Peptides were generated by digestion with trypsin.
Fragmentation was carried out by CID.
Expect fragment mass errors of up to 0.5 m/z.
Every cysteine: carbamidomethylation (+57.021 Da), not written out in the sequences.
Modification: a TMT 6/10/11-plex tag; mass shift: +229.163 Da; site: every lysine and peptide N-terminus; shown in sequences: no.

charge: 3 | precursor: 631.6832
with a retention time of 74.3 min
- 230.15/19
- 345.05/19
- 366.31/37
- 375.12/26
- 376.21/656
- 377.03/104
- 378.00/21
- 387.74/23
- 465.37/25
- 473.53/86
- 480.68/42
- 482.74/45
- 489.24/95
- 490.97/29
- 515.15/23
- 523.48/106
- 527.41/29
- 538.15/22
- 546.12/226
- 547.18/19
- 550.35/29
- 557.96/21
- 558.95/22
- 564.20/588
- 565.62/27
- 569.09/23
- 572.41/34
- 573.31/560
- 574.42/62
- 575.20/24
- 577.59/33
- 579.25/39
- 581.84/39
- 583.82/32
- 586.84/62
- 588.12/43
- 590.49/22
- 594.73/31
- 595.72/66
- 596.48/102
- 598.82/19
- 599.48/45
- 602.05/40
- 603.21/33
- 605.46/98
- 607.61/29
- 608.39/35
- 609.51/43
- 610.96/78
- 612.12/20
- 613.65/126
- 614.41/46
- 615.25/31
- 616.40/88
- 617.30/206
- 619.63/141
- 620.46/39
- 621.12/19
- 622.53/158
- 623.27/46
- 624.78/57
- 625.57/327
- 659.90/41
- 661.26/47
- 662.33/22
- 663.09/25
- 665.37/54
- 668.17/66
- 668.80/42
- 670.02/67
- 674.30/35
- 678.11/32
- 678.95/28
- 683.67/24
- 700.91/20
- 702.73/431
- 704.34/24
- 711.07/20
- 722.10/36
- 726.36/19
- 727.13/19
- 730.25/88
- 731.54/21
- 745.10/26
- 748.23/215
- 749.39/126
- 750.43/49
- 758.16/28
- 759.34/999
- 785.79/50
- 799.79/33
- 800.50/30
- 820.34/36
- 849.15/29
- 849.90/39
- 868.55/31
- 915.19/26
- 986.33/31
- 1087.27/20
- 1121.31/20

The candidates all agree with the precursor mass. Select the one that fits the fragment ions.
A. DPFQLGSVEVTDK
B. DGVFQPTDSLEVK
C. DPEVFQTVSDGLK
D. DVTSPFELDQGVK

Best fit: C
How many b and y ions does each candidate match? 5 for A, 4 for B, 10 for C and 3 for D.

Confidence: high
Fragment assignments: b1 (345.05), y1 (376.21), y1 iso1 (377.03), b6 2+ (473.53), y2 (489.24), b7 2+ (523.48), y3 (546.12), y3 iso1 (547.18), b8-H2O 2+ (564.20), b8 2+ (573.31), b9 2+ (617.30), parent-H2O 3+ (625.57), y4 (661.26), y4 iso1 (662.33), b11 2+ (702.73), y5-H2O (730.25), y5 (748.23), y5 iso1 (749.39), b12 2+ (759.34)